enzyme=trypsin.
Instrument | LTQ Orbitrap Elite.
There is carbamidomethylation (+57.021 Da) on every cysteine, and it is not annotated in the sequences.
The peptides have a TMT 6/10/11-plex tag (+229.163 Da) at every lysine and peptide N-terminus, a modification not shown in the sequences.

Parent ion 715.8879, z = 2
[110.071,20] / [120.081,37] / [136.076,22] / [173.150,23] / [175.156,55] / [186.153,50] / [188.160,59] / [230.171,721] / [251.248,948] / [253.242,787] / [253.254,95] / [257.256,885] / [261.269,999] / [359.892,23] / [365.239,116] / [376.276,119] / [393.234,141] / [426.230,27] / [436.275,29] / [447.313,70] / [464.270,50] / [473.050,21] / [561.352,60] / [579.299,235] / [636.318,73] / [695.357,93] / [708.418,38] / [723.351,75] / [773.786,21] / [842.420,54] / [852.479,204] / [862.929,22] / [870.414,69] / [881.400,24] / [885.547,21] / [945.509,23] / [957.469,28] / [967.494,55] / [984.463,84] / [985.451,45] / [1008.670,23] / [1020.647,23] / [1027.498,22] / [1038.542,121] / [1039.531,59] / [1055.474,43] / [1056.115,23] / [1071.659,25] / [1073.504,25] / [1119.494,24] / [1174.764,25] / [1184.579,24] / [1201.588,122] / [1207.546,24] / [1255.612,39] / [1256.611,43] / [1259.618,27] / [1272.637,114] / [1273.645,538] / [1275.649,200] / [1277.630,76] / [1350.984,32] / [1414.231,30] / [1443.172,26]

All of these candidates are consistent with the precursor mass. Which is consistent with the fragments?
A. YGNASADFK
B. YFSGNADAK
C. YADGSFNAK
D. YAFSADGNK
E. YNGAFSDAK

C; YADGSFNAK.

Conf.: 0.99
Peak assignments: 376.276: y1 | 447.313: y2 | 561.352: y3 | 708.418: y4 | 852.479: y6 | 1038.542: y8 | 393.234: b1 | 464.270: b2 | 579.299: b3 | 636.318: b4 | 723.351: b5 | 870.414: b6 | 984.463: b7 | 365.239: a1 | 436.275: a2 | 695.357: a5 | 842.420: a6 | 120.081: Imm-F | 136.076: Imm-Y | 230.171: tag ion